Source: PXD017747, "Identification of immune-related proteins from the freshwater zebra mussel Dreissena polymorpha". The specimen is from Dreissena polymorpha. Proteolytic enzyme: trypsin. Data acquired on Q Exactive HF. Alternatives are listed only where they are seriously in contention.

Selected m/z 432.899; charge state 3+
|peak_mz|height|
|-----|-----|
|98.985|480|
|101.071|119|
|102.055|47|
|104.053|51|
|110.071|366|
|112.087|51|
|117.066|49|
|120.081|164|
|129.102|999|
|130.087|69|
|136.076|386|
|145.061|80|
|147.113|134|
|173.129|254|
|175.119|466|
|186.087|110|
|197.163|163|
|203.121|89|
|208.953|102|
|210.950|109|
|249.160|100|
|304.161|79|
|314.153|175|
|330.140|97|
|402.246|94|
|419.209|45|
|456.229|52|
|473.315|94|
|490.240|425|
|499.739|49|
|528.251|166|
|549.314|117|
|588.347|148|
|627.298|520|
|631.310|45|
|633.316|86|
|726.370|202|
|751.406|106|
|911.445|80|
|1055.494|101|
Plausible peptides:
1. KIGSGQVHWER: 0.99
Modified residues: none
Elemental formula: C57H89N19O16
Share of listed intensity explained: 43%
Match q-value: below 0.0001
Precursor neutral mass: 1295.675 Da
Fragment matches: 175.119 is y1, 304.161 is y2, 490.240 is y3, 627.298 is y4, 314.153 is y4^2, 726.370 is y5, 911.445 is y7, 456.229 is y7^2, 499.739 is y8^2, 1055.494 is y9, 528.251 is y9^2, 419.209 is y6-NH3^2, 330.140 is GSGQ internal, 101.071 is immonium Q, 102.055 is immonium E, 110.071 is immonium H, 112.087 is immonium R-NH3